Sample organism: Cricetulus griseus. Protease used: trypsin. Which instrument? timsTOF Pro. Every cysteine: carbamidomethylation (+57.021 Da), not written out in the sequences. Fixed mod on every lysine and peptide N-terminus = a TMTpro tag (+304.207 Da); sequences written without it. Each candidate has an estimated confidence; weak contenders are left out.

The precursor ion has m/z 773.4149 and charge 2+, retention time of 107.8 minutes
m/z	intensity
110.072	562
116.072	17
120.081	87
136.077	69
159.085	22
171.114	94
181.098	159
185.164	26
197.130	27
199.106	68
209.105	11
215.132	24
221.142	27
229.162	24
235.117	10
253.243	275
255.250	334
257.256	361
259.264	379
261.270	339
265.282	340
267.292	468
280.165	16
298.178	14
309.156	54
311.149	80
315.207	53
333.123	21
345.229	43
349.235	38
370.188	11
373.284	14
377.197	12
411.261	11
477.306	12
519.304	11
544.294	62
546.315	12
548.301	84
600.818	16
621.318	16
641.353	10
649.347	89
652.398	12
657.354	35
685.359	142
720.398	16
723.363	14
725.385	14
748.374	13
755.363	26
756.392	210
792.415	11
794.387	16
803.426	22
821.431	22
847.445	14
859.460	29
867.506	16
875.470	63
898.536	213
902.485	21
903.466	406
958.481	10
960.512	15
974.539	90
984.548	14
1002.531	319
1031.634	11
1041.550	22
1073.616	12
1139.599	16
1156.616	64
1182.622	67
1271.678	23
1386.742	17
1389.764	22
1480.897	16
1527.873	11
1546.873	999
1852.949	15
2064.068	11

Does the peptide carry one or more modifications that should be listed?
No, nothing to report.

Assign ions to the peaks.
544.294 y5; 548.301 b2 +EN; 685.359 b3 +H; 756.392 b4 +A; 903.466 b5 +F; 1002.531 b6 +V; 600.818 b8²⁺ +PT; 1182.622 b8-H2O; 641.353 b9-H2O²⁺; 657.354 a3; 875.470 a5; 974.539 a6; 280.165 VPT-H2O internal; 298.178 VPT internal; 411.261 PTVL internal; 110.072 imm H; 120.081 imm F

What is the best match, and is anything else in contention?
ENHAFVPTVLD - 0.98

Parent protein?
Liver carboxylesterase 1-like protein (H671_3g9583, A0A061IFE2), residues 741 to 751 (not unique: other genes encoding it, 1).